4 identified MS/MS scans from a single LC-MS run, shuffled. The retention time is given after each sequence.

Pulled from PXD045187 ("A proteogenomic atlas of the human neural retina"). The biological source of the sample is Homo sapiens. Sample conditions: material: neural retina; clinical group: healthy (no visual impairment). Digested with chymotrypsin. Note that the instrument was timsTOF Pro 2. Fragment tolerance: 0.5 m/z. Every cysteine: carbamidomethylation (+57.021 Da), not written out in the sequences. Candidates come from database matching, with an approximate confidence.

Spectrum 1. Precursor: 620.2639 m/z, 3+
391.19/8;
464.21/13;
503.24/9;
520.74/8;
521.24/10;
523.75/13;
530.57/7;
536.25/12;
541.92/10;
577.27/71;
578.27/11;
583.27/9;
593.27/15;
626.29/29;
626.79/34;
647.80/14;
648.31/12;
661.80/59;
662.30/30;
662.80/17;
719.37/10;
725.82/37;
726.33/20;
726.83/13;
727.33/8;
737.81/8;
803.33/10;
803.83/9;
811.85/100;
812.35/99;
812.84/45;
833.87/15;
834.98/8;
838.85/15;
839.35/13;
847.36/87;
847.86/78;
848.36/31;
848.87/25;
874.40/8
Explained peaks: {"593.27": "y11^2", "577.27": "b4", "520.74": "b8^2", "626.29": "b10^2 +PN", "661.80": "b11^2 +A", "725.82": "b12^2 +Q", "811.85": "b14^2 +GD", "847.36": "b15^2 +A", "391.19": "y4-18", "578.27": "b4 M+1"}
Best candidate: KM(+15.99)WDPHNDPNAQGDAF, 98%
Eluted at 18.2 min

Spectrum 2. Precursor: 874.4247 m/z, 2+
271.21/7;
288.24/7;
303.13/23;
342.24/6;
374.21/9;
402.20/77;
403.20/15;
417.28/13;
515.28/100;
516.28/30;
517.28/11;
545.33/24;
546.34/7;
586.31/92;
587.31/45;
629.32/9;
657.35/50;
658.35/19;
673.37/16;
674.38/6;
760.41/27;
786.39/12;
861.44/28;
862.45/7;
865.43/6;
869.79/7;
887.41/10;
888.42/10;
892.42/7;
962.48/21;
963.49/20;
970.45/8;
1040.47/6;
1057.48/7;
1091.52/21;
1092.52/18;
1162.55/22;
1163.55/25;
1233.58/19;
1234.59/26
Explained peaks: {"288.24": "y2 +RL", "417.28": "y3 +E", "545.33": "y4 +Q", "673.37": "y5 +Q", "760.41": "y6 +S", "861.44": "y7 +T", "962.48": "y8 +T", "1091.52": "y9 +E", "1162.55": "y10 +A", "1233.58": "y11 +A", "303.13": "b2 +(+42.01)-ME", "402.20": "b3 +V", "515.28": "b4 +L", "586.31": "b5 +A", "657.35": "b6 +A", "786.39": "b7 +E", "887.41": "b8 +T", "271.21": "y2-17", "970.45": "b9-18", "1057.48": "b10-18", "374.21": "a3", "629.32": "a6", "865.43": "precursor-18^2", "403.20": "b3 M+1", "516.28": "b4 M+1", "587.31": "b5 M+1", "658.35": "b6 M+1", "674.38": "y5 M+1", "862.45": "y7 M+1"}
Best candidate: (+42.01)-MEVLAAETTSQQERL, 99%
Eluted at 40.5 min

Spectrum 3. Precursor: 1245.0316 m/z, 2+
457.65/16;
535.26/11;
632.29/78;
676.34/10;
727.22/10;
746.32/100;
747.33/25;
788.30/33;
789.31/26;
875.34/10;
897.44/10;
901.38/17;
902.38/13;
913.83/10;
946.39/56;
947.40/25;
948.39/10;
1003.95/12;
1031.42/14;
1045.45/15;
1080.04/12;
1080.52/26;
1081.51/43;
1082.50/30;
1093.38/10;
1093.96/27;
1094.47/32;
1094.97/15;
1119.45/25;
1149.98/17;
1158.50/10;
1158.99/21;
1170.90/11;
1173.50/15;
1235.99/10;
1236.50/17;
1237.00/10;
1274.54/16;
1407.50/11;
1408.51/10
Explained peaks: {"535.26": "y4", "632.29": "y5 +P", "746.32": "y6 +N", "875.34": "y7 +E", "946.39": "y8 +A", "1045.45": "y9 +V", "1173.50": "y10 +Q", "1274.54": "y11 +T", "1094.47": "y19^2", "1158.99": "y20^2 +E", "788.30": "b6", "901.38": "b7 +L", "1235.99": "precursor-18^2", "747.33": "y6 M+1", "947.40": "y8 M+1"}
Best candidate: (+42.01)-MEPEQMLEGQTQVAENPHSEY, 99%
Eluted at 34.9 min

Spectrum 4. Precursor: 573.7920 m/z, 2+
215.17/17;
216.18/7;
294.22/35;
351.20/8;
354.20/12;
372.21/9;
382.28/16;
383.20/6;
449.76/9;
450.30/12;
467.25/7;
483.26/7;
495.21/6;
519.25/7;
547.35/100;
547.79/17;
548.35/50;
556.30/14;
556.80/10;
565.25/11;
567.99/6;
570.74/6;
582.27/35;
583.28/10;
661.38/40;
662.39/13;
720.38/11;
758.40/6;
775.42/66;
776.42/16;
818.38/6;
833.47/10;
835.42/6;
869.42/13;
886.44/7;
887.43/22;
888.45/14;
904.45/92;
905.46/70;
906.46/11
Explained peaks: {"294.22": "y2 +KF", "450.30": "y4 +GV", "547.35": "y5 +P", "661.38": "y6 +N", "775.42": "y7 +N", "904.45": "y8 +E", "372.21": "b3 +EIE", "758.40": "y7-17", "886.44": "y8-18", "887.43": "y8-17", "354.20": "b3-18", "582.27": "b5-18", "835.42": "b8-18", "215.17": "a2", "662.39": "y6 M+1", "776.42": "y7 M+1", "888.45": "y8-17 M+1"}
Best candidate: EIENNPGVKF, 99%
Eluted at 21.4 min